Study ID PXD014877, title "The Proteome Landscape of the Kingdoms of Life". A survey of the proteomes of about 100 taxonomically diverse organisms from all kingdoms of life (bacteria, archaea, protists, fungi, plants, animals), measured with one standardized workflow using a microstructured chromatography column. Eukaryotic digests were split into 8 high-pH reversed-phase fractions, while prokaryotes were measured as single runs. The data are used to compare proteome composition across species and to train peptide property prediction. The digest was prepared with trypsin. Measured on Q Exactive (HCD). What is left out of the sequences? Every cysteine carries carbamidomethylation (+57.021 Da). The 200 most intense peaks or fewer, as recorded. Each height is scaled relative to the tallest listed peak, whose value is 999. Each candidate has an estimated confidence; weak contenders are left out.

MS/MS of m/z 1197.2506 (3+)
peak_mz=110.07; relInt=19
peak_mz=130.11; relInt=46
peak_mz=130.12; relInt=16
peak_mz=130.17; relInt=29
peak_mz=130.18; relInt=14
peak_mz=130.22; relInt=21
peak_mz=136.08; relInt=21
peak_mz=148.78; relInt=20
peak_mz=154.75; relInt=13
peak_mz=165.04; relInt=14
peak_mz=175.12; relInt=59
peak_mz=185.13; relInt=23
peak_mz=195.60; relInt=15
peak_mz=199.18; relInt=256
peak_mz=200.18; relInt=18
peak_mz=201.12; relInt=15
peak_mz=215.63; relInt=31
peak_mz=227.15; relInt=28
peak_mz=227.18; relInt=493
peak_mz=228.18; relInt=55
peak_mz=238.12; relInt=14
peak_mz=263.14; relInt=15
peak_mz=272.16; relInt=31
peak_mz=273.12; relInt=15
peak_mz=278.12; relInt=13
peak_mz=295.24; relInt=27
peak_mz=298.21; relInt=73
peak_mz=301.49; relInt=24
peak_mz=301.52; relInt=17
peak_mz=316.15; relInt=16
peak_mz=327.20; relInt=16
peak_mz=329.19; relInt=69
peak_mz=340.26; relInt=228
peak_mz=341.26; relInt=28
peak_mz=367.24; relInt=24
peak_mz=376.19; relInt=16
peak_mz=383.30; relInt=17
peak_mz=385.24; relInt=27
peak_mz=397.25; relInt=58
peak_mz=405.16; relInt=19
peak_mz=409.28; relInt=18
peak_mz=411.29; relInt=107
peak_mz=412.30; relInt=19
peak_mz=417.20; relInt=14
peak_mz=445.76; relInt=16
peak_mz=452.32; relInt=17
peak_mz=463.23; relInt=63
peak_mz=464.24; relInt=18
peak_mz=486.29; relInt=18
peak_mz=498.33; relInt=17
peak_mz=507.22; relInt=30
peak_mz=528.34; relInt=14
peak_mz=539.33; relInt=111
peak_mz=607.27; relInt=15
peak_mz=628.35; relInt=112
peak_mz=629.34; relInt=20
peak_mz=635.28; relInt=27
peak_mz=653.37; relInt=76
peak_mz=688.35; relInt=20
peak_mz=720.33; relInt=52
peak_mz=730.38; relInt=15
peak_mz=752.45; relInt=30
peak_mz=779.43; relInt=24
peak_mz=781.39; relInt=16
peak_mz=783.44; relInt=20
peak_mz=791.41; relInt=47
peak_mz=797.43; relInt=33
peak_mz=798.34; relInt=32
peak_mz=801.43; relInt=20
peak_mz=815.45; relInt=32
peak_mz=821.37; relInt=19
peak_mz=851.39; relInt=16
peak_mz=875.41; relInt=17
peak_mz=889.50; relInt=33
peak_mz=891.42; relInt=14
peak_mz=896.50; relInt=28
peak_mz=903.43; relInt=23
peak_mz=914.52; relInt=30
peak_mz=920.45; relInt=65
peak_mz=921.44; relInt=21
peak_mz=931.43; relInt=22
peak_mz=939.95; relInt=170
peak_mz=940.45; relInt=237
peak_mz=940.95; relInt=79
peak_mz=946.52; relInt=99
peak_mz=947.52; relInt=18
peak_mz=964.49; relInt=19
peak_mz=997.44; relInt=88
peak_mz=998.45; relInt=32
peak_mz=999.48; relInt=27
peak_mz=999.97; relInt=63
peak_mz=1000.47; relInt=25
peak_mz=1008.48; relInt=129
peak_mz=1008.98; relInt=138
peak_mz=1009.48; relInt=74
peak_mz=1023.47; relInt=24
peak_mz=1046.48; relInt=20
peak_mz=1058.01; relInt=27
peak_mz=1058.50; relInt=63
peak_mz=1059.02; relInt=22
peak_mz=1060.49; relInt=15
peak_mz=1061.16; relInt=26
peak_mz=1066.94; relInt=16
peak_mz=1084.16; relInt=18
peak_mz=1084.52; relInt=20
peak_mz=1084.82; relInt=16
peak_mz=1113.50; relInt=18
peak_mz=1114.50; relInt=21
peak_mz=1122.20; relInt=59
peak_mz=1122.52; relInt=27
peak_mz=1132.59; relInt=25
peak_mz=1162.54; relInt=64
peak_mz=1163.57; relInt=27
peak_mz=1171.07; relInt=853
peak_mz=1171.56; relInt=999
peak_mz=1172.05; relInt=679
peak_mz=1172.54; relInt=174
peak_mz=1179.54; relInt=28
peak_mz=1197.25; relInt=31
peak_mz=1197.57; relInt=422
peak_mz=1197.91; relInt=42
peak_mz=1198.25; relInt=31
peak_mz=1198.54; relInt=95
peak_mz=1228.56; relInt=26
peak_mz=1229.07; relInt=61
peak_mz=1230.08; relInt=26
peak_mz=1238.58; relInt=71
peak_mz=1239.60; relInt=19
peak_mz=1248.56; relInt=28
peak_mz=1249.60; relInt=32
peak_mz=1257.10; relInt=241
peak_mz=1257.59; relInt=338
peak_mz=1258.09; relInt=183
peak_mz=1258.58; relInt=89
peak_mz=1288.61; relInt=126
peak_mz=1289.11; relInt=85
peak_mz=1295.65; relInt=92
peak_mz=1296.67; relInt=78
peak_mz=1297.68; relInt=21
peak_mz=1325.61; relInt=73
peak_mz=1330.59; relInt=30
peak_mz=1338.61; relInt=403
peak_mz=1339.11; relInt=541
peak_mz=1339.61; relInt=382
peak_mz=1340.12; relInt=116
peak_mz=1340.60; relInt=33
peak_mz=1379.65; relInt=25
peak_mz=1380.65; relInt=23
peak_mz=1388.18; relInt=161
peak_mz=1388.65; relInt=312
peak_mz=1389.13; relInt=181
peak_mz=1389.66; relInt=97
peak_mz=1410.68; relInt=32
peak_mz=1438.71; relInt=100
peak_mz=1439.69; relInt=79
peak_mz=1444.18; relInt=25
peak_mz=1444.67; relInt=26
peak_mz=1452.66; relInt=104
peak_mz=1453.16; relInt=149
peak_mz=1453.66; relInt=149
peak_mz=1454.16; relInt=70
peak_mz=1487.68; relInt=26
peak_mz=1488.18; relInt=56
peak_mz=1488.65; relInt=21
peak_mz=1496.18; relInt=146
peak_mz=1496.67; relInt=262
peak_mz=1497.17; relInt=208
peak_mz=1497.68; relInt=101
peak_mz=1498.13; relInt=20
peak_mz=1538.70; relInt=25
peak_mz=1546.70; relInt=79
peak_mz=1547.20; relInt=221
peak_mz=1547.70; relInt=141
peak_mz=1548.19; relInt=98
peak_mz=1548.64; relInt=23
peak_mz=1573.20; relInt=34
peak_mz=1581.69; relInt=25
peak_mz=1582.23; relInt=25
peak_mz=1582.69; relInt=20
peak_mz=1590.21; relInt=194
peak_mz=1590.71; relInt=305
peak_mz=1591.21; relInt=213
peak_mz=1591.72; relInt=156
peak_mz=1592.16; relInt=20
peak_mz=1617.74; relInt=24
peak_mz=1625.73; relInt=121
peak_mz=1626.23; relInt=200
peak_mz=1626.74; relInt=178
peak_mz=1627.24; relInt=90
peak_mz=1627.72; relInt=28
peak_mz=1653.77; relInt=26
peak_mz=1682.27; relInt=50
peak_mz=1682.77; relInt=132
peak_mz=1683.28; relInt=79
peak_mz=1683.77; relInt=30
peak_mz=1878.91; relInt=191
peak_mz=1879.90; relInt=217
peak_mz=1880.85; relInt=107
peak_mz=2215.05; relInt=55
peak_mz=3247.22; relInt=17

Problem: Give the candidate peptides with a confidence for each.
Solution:
* LLLASTSEVYGDPEVHPQNEDYWGHVNPIGPR | 0.99

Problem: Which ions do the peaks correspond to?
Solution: y20²⁺+i (1171.56); y20²⁺ (1171.07); y20²⁺+2i (1172.05); y23²⁺+i (1339.11); b2 (227.18); y23²⁺ (1338.61); y23²⁺+2i (1339.61); y22²⁺+i (1257.59); y28²⁺+i (1590.71); y26²⁺+i (1496.67); a2 (199.18); y22²⁺ (1257.10); y16²⁺+i (940.45); b3 (340.26); y27²⁺+i (1547.20); y16+i (1879.90); y28²⁺+2i (1591.21); y26²⁺+2i (1497.17); y29²⁺+i (1626.23); y28²⁺ (1590.21); y16 (1878.91); y22²⁺+2i (1258.09); y29²⁺+2i (1626.74); y16²⁺ (939.95); y28²⁺+3i (1591.72); y25²⁺+i (1453.16); y25²⁺+2i (1453.66); y26²⁺ (1496.18); y27²⁺+2i (1547.70); y17²⁺+i (1008.98); y30²⁺+i (1682.77); y17²⁺ (1008.48); y29²⁺ (1625.73); y23²⁺+3i (1340.12); y5 (539.33); b4 (411.29); y25²⁺ (1452.66); y26²⁺+3i (1497.68); y9 (946.52); y27²⁺+3i (1548.19); y11 (1295.65); y29²⁺+3i (1627.24); y22²⁺+3i (1258.58); y30²⁺+2i (1683.28); y27²⁺ (1546.70); y16²⁺+2i (940.95); y6 (653.37); y17²⁺+2i (1009.48); int(LLA) (298.21); y25²⁺+3i (1454.16); y3 (329.19); y20-NH3²⁺ (1162.54); int(PEVH) (463.23); y17-NH3²⁺ (999.97); y1 (175.12); y26-NH3²⁺+i (1488.18); b2+i (228.18); y30²⁺ (1682.27); y8 (889.50); b8-H2O (797.43); y12 (1410.68); b8 (815.45); b12 (1249.60); y30²⁺+3i (1683.77); b9 (914.52); y7 (752.45); b3+i (341.26); y22-NH3²⁺ (1248.56); b9-H2O (896.50); int(LLAS) (385.24); y17-H2O²⁺ (999.48); y18²⁺ (1058.01); y21²⁺ (1228.56); y25-NH3²⁺+i (1444.67); y26-NH3²⁺ (1487.68); y14 (1653.77); y17-NH3²⁺+i (1000.47); y25-NH3²⁺ (1444.18); y10 (1132.59); y24-NH3²⁺ (1379.65); y28-NH3²⁺ (1581.69); int(LA) (185.13); y16-NH3²⁺ (931.43); imm(Y) (136.08); int(STSE) (405.16); imm(H) (110.07); b4+i (412.30); y29³⁺ (1084.16); int(PEVH)+i (464.24); a2+i (200.18); y9+i (947.52); a4 (383.30); b5 (498.33); int(SEV) (316.15); int(VY) (263.14); y15²⁺ (891.42)